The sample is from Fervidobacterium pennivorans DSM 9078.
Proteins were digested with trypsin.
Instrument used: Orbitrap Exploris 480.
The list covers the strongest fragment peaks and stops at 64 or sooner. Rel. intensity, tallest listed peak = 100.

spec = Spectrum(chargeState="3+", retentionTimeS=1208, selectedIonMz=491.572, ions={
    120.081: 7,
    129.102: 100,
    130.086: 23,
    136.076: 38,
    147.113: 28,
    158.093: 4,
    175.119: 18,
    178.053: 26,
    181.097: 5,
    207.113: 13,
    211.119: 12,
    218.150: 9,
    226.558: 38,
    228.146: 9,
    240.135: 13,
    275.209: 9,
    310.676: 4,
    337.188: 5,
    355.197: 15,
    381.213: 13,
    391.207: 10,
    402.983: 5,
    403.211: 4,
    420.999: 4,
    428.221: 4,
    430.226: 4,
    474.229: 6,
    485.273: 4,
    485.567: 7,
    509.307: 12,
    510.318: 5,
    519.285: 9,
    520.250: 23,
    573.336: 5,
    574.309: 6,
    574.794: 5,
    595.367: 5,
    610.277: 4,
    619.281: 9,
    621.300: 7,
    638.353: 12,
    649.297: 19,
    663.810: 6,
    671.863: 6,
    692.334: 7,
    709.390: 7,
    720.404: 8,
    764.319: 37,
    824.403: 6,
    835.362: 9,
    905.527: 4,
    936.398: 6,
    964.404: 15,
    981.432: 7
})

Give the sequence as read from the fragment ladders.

The precursor, m/z 491.572 with charge state 3+, has neutral mass 1471.694 Da.

With water plus a proton (19.018) as the starting point, the y ladder from the C-terminus reads:
y1 147.113: +128.095 = K
y2 218.150: +71.037 = A
y3 381.213: +163.063 = Y
y4 509.307: +128.094 = K
y5 638.353: +129.046 = E
y6 709.390: +71.037 = A
y7 824.403: +115.013 = D
Mass difference, last y ion to MH+: 648.30 = an open gap

The b ladder begins at 1.007 (a proton) and is read from the N-terminus:
b2 228.146: +227.139 = a gap that may be A + R, or L/I + N, or Q + V (this step gives no order)
b3 391.207: +163.061 = Y
b4 520.250: +129.043 = E
b5 649.297: +129.047 = E
b6 764.319: +115.022 = D
b7 835.362: +71.043 = A
b8 964.404: +129.042 = E

What the steps support is [227.139]YEEDAEKYAK; they leave the rest open.

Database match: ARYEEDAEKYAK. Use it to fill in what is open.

227.139 = AR (calculated 227.138)
Total: 1471.694 Da calculated, 1471.694 Da from the precursor.

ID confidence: high
Labelled peaks: 129.10: y1-H2O, 136.08: Imm-Y, 764.32: b6, 147.11: y1, 520.25: b4, 130.09: y1-NH3, 649.30: b5, 355.20: y6^2+, 964.40: b8, 381.21: y3, 638.35: y5, 509.31: y4, 211.12: b2-NH3, 391.21: b3, 835.36: b7, 228.15: b2, 218.15: y2, 619.28: b10-H2O^2+, 709.39: y6, 621.30: a5, 485.57: precursor-H2O^3+, 692.33: y11-H2O^2+, 824.40: y7, 663.81: b11^2+, 310.68: y5-H2O^2+